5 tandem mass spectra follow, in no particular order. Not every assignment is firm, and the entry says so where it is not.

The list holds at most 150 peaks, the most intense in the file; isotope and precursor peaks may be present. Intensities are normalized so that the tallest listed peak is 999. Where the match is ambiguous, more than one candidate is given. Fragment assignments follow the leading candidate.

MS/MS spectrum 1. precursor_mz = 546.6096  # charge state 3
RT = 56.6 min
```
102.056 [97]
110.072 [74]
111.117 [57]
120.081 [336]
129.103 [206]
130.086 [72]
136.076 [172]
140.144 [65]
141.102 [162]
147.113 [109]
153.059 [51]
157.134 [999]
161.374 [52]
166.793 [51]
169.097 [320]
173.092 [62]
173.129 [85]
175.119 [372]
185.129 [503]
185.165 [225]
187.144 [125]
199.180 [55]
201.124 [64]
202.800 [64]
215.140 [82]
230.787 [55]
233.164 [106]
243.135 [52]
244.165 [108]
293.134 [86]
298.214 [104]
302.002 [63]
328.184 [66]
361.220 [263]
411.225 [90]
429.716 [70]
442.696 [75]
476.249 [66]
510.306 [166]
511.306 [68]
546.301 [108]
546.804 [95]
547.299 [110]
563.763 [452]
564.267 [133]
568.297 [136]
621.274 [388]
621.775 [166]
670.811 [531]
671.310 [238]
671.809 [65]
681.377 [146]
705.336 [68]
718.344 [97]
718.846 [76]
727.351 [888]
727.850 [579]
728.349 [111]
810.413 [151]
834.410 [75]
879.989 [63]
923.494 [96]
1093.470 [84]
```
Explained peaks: 175.119 is y1 +R, 361.220 is y3 +SV, 442.696 is y8^2, 563.763 is y10^2 +LE, 621.274 is y11^2 +D, 670.811 is y12^2 +V, 727.351 is y13^2 +L, 185.129 is b2 +AI, 298.214 is b3 +L, 718.344 is y13-18^2, 157.134 is a2, 215.140 is int LE-28, 243.135 is int LE, 328.184 is int LVD, 102.056 is Imm-E, 564.267 is y10^2 13C, 621.775 is y11^2 13C, 671.310 is y12^2 13C, 671.809 is y12^2 13C2, 718.846 is y13-18^2 13C, 727.850 is y13^2 13C, 728.349 is y13^2 13C2
Rank 1: AILVDLEPGTMDSVR plus a sodium ion in place of a proton (+21.982 Da), site not determined
Assignment confidence: strong

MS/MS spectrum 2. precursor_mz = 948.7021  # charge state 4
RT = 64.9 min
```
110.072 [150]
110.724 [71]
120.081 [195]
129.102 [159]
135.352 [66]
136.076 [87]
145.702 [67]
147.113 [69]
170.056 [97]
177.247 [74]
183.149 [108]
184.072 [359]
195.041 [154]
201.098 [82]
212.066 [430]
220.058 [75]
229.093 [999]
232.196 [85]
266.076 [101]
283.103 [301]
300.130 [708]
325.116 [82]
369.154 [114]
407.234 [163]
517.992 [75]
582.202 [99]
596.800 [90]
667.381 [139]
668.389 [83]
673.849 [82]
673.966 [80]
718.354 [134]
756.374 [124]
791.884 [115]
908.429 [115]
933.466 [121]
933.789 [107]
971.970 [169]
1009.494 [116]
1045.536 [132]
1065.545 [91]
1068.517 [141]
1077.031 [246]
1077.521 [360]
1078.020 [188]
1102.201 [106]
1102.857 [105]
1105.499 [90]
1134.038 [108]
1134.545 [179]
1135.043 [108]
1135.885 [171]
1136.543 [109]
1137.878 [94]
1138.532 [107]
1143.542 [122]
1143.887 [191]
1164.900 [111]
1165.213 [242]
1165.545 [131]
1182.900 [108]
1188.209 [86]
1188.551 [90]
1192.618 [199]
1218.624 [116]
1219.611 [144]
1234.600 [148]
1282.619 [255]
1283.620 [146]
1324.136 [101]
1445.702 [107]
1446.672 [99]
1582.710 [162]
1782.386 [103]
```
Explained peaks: 147.113 is y1 +K, 407.234 is y3 +M(ox)L, 667.381 is y5 +FI, 1282.619 is y11, 1445.702 is y12 +Y, 791.884 is y13^2 +H, 971.970 is y17^2, 1077.031 is y19^2 +PL, 718.354 is y19^3, 1134.545 is y20^2 +N(deam), 1234.600 is y22^2 +SI, 933.466 is y25^3 +SDK, 1009.494 is y27^3 +DL, 1102.201 is y29^3 +DY, 1135.885 is y30^3 +T, 1164.900 is y31^3 +S, 229.093 is b2 +NN, 300.130 is b3 +A, 1105.499 is b21^2, 129.102 is y1-18, 1068.517 is y19-17^2, 212.066 is b2-17, 283.103 is b3-17, 369.154 is b4-18, 201.098 is a2, 110.072 is Imm-H, 120.081 is Imm-F, 136.076 is Imm-Y, 668.389 is y5 13C, 1135.043 is y20^2 13C, 1283.620 is y11 13C
Rank 1: NNASTDYDLSDKSIN(deam)PLGGFVHYGEVTNDFIM(ox)LK
Assignment confidence: moderate
Alternative assignments: NNASTDYDLSDKSINPLGGFVHYGEVTNDFIM(ox)LK at M+1 (very weak)
Deamidation and a 13C precursor both add about 1 Da.

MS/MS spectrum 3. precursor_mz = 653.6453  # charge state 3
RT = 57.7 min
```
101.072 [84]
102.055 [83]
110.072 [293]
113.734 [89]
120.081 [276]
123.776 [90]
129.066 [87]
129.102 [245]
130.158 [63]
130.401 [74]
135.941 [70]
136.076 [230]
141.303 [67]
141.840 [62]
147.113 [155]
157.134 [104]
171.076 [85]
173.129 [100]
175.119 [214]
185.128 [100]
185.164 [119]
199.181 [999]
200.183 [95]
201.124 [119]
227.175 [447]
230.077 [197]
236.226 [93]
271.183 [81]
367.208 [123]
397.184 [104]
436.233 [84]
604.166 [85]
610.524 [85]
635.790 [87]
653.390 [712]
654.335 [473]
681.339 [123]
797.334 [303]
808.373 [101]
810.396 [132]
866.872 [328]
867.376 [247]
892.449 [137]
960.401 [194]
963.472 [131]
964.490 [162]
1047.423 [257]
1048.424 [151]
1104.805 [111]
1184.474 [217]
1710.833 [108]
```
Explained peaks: 175.119 is y1 +R, 797.334 is y5, 960.401 is y6 +Y, 1047.423 is y7 +S, 1184.474 is y8 +H, 866.872 is y14^2, 227.175 is b2 +LL, 199.181 is a2, 101.072 is int AG-28, 129.066 is int AG, 157.134 is int LA-28, 185.128 is int LA, 110.072 is Imm-H, 120.081 is Imm-F, 136.076 is Imm-Y, 200.183 is a2 13C, 867.376 is y14^2 13C, 1048.424 is y7 13C
Rank 1: LLAAGTFTHSYPFC(cam)W(diox)R
Assignment confidence: weak

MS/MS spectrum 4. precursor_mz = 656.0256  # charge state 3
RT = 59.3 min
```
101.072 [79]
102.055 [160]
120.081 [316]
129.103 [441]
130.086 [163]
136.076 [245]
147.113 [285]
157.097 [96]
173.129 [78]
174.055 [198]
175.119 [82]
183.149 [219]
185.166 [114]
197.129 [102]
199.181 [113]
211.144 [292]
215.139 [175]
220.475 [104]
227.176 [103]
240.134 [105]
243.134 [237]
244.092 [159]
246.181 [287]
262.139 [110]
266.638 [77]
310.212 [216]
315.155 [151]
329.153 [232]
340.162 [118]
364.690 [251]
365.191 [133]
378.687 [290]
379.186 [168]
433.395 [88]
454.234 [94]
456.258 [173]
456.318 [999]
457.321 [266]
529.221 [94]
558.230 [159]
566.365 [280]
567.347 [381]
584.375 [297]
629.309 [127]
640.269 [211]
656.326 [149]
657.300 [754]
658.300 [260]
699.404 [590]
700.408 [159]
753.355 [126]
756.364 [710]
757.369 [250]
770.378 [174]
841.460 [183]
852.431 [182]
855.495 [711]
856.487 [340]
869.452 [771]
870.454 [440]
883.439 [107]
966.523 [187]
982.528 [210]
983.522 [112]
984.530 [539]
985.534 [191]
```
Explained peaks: 147.113 is y1 +K, 246.181 is y2 +V, 456.318 is y4 +PI, 584.375 is y5 +Q, 699.404 is y6 +D, 855.495 is y8 +GV, 984.530 is y9 +E, 197.129 is b2 +VP, 756.364 is b7, 869.452 is b8 +L, 982.528 is b9 +I, 129.103 is y1-18, 130.086 is y1-17, 567.347 is y5-17, 966.523 is y9-18, 640.269 is b6-17, 852.431 is b8-17, 841.460 is a8, 157.097 is int GV, 183.149 is int PI-28, 199.181 is int LI-28, 211.144 is int PI, 215.139 is int IE-28, 227.176 is int LI, 243.134 is int IE, 244.092 is int DQ, 310.212 is int PIV, 340.162 is int PAGN, 558.230 is int PAGNW(diox), 657.300 is int PAGNW(diox)V, 101.072 is Imm-Q, 102.055 is Imm-E, 457.321 is y4 13C, 658.300 is int PAGNW(diox)V 13C, 700.408 is y6 13C, 757.369 is b7 13C, 870.454 is b8 13C, 985.534 is y9 13C
Rank 1: VPAGNW(diox)VLIEGVDQPIVK
Assignment confidence: strong

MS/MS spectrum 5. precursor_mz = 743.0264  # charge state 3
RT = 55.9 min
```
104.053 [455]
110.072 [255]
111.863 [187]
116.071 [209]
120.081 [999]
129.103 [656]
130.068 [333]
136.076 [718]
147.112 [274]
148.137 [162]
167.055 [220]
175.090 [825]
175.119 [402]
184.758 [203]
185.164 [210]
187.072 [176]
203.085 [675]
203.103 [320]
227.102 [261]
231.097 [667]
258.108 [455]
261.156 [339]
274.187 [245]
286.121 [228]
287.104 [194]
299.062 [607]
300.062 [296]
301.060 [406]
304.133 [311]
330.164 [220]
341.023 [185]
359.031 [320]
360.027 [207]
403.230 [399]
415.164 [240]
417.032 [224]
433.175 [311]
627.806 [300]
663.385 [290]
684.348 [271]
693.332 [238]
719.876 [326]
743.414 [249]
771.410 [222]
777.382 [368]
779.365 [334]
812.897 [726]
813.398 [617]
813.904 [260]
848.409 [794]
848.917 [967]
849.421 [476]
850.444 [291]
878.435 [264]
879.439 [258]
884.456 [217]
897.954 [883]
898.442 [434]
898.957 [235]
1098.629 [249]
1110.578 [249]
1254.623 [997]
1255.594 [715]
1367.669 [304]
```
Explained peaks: 175.119 is y1 +R, 274.187 is y2 +V, 1254.623 is y10, 627.806 is y10^2, 1367.669 is y11 +L, 684.348 is y11^2, 719.876 is y12^2 +A, 777.382 is y13^2 +D, 812.897 is y14^2 +A, 848.409 is y15^2 +A, 897.954 is y16^2 +V, 203.085 is b2 +MA, 304.133 is b3 +T, 433.175 is b4 +E, 286.121 is b3-18, 415.164 is b4-18, 175.090 is a2, 187.072 is int AD, 203.103 is int TE-28, 231.097 is int TE, 258.108 is int AAD, 330.164 is int TEV, 104.053 is Imm-M, 136.076 is Imm-Y, 813.398 is y14^2 13C, 813.904 is y14^2 13C2, 848.917 is y15^2 13C, 849.421 is y15^2 13C2
Rank 1: MATEVAADALGEEW(diox)KGYVVR
Assignment confidence: moderate

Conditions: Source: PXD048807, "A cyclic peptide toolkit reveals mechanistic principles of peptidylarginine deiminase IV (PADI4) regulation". The material is from Mus musculus. Cleavage enzyme: trypsin. Spectra were recorded on Q Exactive using HCD fragmentation.